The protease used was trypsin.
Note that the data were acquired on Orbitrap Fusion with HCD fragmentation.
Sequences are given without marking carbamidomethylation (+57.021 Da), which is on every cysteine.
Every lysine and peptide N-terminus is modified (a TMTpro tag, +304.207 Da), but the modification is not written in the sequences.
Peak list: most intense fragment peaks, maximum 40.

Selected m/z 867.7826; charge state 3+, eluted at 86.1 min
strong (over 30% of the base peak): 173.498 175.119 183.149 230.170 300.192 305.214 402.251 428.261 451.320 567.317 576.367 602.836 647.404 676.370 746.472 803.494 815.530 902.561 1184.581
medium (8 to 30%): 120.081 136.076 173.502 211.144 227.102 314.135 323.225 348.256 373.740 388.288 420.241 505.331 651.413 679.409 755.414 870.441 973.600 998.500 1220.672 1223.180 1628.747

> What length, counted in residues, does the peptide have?
Number of residues: 21.

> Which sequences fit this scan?
- SLAAVGVAPESMWQDTTQLHR - very high, 99%

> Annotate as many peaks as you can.
175.12 (y1) | 755.41 (y6) | 870.44 (y7) | 998.50 (y8) | 1184.58 (y9) | 1628.75 (y13) | 505.33 (b2) | 576.37 (b3) | 647.40 (b4) | 746.47 (b5) | 803.49 (b6) | 902.56 (b7) | 973.60 (b8) | 314.14 (internal PES) | 305.21 (tag ion)

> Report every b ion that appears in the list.
b2, b3, b4, b5, b6, b7 and b8.